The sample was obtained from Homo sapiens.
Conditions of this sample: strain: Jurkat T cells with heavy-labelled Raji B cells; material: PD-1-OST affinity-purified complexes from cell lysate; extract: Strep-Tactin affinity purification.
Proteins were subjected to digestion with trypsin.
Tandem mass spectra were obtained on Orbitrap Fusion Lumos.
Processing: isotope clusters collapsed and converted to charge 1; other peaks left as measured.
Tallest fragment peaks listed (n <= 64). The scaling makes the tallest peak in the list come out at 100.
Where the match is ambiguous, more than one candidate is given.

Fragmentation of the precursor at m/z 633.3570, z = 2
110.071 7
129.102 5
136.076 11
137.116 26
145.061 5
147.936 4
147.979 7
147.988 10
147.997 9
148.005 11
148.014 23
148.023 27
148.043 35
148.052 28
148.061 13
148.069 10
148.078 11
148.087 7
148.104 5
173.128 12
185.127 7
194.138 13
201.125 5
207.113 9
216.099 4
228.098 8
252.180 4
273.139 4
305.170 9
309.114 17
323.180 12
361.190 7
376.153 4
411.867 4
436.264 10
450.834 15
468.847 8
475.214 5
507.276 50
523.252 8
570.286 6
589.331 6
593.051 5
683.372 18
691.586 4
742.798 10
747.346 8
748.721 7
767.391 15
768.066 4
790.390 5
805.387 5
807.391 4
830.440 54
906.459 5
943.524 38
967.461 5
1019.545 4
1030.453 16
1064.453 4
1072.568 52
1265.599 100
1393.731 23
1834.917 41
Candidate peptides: {"GK[Label:13C(6)15N(2)]ELFIQQER[Label:13C(6)15N(4)]": "very likely, 90%"}
PTMs: a heavy SILAC label on K2 and a heavy SILAC label on R10
Molecular formula: C43[13C]12H90N10[15N]6O17
Monoisotopic mass: 1264.6895 Da
Precursor mass error: +7.9 ppm
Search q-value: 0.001
Taxon: Homo sapiens
Measured neutral mass: 1264.699 Da
Peak annotations: 185.127 -> y1 +R[Label:13C(6)15N(4)]; 570.286 -> y4 +QQE; 683.372 -> y5 +I; 830.440 -> y6 +F; 943.524 -> y7 +L; 1072.568 -> y8 +E; 194.138 -> b2 +GK[Label:13C(6)15N(2)]; 323.180 -> b3 +E; 436.264 -> b4 +L; 305.170 -> b3-H2O